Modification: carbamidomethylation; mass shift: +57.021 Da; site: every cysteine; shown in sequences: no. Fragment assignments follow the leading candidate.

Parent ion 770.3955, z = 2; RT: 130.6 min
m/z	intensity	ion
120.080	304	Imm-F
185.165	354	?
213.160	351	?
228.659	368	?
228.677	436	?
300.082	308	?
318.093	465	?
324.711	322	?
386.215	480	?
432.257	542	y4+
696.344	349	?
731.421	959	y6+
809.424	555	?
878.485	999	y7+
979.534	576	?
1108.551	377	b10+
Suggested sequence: TGTSDSLFWIGLSR, possible
Precursor neutral mass: 1538.776 Da

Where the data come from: The sample is from Caenorhabditis elegans. Sample details: material: whole animals, neuronal proteins labelled by TurboID; genotype: pan-neuronal pkc-1(A160E) gain of function; pan-neuronal TurboID; time: young adult; extract: streptavidin-enriched proteins, total peptides. The proteins underwent trypsin digestion. Instrument: Q Exactive HF (fragmentation by HCD).